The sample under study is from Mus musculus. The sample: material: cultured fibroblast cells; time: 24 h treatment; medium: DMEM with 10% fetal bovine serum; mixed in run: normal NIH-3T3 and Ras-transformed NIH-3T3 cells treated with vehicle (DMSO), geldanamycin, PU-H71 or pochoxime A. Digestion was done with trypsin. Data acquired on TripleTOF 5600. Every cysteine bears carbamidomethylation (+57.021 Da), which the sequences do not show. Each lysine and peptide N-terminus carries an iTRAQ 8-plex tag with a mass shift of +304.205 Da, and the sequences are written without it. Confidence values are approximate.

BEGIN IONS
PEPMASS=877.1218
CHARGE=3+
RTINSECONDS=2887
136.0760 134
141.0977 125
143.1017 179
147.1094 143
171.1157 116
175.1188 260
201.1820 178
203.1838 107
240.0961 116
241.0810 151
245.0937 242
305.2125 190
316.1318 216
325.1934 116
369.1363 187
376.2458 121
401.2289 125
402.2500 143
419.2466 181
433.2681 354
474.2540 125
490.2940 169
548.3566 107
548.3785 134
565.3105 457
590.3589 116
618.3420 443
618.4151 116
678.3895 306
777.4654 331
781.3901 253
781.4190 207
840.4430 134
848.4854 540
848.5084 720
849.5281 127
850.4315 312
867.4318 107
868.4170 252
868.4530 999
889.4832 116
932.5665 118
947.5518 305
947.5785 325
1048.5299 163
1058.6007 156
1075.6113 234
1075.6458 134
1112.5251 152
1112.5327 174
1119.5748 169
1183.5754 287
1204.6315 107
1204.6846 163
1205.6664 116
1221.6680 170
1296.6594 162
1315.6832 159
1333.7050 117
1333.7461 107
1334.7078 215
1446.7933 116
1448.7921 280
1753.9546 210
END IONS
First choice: QGQYSPM(+15.99)AIEEQVAVIYAGVR
Certainty: almost certain
Modified residues: oxidation on M7
Monoisotopic mass: 2628.3524 Da
Bond coverage: 17 of 20
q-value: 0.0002
Protein match: ATP synthase F(1) complex subunit alpha, mitochondrial (Atp5f1a, Q03265)
Protein's organism: Mus musculus
Neutral mass: 2628.344 Da
Residues whose order the peaks leave open: P6-M7, A18-V20
Marked peaks:
175.1188: y1
402.2500: y4
565.3105: y5
678.3895: y6
777.4654: y7
848.5084: y8
947.5785: y9
1075.6113: y10
1204.6846: y11
1333.7050: y12
1446.7933: y13
433.2681: b1
490.2940: b2
618.3420: b3
781.4190: b4
868.4530: b5
1112.5327: b7
1183.5754: b8
1296.6594: b9
1058.6007: y10-NH3
1315.6832: y12-H2O
850.4315: b5-H2O
1119.5748: b8-CH4SO
590.3589: a3
245.0937: int(PM(+15.99))
316.1318: int(PM(+15.99)A)
136.0760: immonium Y
305.2125: whole tag